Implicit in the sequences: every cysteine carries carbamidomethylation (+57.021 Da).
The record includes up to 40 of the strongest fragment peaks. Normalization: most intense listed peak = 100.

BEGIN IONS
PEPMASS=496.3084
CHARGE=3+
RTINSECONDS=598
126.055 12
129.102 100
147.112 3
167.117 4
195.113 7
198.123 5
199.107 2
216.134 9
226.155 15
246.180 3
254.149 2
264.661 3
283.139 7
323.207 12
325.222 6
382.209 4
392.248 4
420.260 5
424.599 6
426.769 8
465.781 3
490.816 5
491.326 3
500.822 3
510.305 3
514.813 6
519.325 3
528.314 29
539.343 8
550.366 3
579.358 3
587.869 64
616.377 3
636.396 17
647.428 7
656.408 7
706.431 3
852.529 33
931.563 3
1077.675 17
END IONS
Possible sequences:
* SKPPPKPVKPGQVK - 99%
Formula: C69H119N19O17
Mass error: +0.2 ppm
Bond coverage: 9 of 13
Stretches of unproven order: S1-K2, P7-V8, P10-Q12
Assigned peaks:
ion	m/z
y1-H2O	129.10
y11 2+	587.87
y8	852.53
y5	528.31
y10	1077.68
y12 2+	636.40
int(KP)	226.16
int(KPP)	323.21
b2	216.13
y8 2+	426.77
y10 2+	539.34
int(PP)	195.11
y6	656.41
int(PPKPVK)	647.43
int(PGQ)	283.14
int(KPV)	325.22
y12 3+	424.60
b2-H2O	198.12
y9 2+	490.82
int(KPPP)	420.26
y11 3+	392.25
int(PP-CO)	167.12
int(PGQV)	382.21
y5 2+	264.66
int(PPKPV)	519.33
y11-NH3 2+	579.36
y1	147.11
int(PPPKPV)	616.38
y2	246.18
b5 2+	254.15
b2-NH3	199.11

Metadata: Recorded for this sample: run type: standard. Fragmented using HCD. No biological sample was used; the peptides were synthesised.